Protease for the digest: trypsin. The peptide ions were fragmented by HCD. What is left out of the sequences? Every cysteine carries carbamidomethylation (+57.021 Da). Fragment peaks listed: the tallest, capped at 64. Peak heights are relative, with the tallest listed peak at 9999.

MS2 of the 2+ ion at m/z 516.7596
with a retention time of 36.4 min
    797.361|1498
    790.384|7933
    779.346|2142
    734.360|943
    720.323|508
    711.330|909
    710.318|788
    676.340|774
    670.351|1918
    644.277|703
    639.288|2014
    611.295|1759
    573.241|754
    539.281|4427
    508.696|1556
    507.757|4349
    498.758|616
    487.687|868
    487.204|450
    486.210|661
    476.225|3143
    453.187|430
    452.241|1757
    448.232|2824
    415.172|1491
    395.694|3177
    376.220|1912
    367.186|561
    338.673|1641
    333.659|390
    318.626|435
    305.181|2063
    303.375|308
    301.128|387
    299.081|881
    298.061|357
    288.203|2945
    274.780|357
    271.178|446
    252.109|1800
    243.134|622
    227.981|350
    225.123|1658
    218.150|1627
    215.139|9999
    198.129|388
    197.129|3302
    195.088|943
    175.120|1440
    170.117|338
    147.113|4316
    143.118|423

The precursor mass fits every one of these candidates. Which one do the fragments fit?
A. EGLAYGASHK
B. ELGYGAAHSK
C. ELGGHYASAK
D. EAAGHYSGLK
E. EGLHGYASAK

Final answer: C, ELGGHYASAK.

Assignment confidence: 0.99
Assigned peaks: [(147.113, "y1"), (195.088, "internal GH"), (215.139, "a2"), (218.150, "y2"), (225.123, "b2-H2O"), (243.134, "b2"), (252.109, "internal GGH"), (301.128, "internal HY"), (305.181, "y3"), (338.673, "y6(2+)"), (367.186, "y7(2+)"), (376.220, "y4"), (395.694, "y8(2+)"), (415.172, "internal GGHY"), (452.241, "y9(2+)"), (476.225, "b5-H2O"), (507.757, "precursor-H2O(2+)"), (539.281, "y5"), (639.288, "b6-H2O"), (676.340, "y6"), (710.318, "b7-H2O"), (790.384, "y8"), (797.361, "b8-H2O")]